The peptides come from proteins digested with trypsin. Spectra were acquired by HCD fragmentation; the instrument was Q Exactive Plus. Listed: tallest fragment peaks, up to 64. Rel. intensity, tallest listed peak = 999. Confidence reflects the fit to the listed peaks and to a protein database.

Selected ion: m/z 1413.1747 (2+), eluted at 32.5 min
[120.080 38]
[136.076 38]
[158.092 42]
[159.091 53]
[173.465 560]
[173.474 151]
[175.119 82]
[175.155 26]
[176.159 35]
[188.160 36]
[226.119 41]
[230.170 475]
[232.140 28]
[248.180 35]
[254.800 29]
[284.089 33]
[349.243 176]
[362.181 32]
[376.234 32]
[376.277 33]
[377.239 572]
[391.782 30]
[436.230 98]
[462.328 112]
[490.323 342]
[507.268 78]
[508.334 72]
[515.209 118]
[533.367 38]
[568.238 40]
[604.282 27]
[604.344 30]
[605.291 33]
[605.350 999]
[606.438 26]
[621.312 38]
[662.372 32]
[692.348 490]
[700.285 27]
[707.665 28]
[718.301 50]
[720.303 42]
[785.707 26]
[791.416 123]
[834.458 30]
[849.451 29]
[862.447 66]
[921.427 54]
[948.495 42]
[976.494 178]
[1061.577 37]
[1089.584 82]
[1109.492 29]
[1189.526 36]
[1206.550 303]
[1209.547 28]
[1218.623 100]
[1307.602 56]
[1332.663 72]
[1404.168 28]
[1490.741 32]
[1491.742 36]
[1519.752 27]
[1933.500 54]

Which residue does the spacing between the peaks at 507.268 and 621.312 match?
A gap of 114.044 fits asparagine (N), residue mass 114.043.

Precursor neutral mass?
2824.335 Da, found by subtracting 1.00728 from the m/z and multiplying the difference by 2.

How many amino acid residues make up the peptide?
It contains 24 residues.

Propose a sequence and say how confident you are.
(tmt)-FIN(deam)GEANIENWTPSTNDANAGFGR, 99%

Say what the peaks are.
imm(F): 120.080
y1-NH3: 158.092
imm(W): 159.091
y1: 175.119
intact tag: 230.170
y2: 232.140
a1: 349.243
y3-NH3: 362.181
b1: 377.239
y4: 436.230
a2: 462.328
b2: 490.323
y5: 507.268
internal-PSTND: 515.209
y6-NH3: 604.282
b3: 605.350
y6: 621.312
b4: 662.372
y7: 692.348
b5: 791.416
a6: 834.458
b6: 862.447
y9: 921.427
a7: 948.495
b7: 976.494
a8: 1061.577
b8: 1089.584
y11: 1109.492
y12-NH3: 1189.526
y12: 1206.550
b9: 1218.623
y13: 1307.602
b10: 1332.663
p-H2O++: 1404.168

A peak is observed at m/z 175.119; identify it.
That's y1 at m/z 175.119, in other words the last residue (R), charge 1+.

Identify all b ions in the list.
b1, b2, b3, b4, b5, b6, b7, b8, b9 and b10.

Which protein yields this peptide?
Glucanase (CTHT_0031000, G0S477, Chaetomium thermophilum), residues 201 to 224.